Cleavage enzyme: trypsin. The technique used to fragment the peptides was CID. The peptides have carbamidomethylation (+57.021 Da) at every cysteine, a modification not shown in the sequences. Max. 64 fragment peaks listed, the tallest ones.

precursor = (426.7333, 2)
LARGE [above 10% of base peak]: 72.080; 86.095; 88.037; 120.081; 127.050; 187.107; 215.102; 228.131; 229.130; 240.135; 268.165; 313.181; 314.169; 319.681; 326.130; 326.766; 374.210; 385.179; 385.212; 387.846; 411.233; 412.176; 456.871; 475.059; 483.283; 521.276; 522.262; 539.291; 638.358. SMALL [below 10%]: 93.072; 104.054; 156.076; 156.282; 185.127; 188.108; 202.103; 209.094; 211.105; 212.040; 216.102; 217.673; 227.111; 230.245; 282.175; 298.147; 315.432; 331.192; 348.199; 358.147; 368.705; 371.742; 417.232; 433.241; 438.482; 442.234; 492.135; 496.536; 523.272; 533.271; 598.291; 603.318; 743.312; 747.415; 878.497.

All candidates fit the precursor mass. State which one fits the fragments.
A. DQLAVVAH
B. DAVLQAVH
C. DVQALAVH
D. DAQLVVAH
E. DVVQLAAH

E. How many b and y ions match? 2 for A, 1 for B, 4 for C, 2 for D and 10 for E.

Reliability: firm, 99%
Peaks accounted for:
* 156.076 = y1
* 227.111 = y2
* 298.147 = y3
* 411.233 = y4
* 539.291 = y5
* 638.358 = y6
* 319.681 = y6^2
* 215.102 = b2
* 314.169 = b3
* 442.234 = b4
* 522.262 = y5-NH3
* 187.107 = a2
* 185.127 = internal-LA
* 228.131 = internal-VQ
* 72.080 = imm(V)
* 86.095 = imm(L/I)